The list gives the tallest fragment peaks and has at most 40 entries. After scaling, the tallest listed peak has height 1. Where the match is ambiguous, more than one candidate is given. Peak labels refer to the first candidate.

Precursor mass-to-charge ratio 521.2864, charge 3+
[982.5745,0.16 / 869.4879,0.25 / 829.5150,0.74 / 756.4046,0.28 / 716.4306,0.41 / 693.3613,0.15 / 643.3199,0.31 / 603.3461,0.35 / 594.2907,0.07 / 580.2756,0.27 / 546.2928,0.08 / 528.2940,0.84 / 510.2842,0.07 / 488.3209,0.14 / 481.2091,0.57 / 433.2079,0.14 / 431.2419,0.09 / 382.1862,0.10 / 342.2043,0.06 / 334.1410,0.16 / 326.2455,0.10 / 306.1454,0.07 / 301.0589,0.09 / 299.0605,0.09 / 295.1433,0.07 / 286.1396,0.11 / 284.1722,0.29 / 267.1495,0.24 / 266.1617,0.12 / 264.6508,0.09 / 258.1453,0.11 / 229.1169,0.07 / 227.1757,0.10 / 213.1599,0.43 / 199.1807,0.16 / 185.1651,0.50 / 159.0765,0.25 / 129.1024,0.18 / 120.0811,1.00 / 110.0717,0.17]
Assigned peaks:
mz,ion
120.0811,Imm-F
528.2940,y4
481.2091,b3
185.1651,internal VI-CO
213.1599,internal VI
643.3199,y5
284.1722,y2
756.4046,y6
580.2756,b4
869.4879,y7
129.1024,y1-H2O
110.0717,Imm-H
982.5745,y8
199.1807,internal IL-CO
693.3613,b5
266.1617,y2-H2O
326.2455,internal VIL
382.1862,internal PFH
227.1757,internal IL
264.6508,y4 2+
431.2419,y3
229.1169,internal EV
510.2842,y4-H2O
342.2043,internal EVI
Sequence: [+57.0215]-FFEVILIDPFHK, probability 60% / FFE[+57.0215]VILIDPFHK, probability 30%
These differ only in where the modification sits.
Protein match: Large ribosomal subunit protein eL15 (RPL15, P61313) | Location: 129-140 | Taxon: Homo sapiens | Neutral mass: 1560.837 Da

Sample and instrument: Species sampled: Homo sapiens. Recorded for this sample: material: anti-Flag immunoprecipitate from whole-cell lysate; extract: Flag affinity pull-down, SDS-PAGE gel bands. The proteins were cleaved with trypsin. The instrument in this experiment was Q Exactive HF; ions were fragmented by HCD.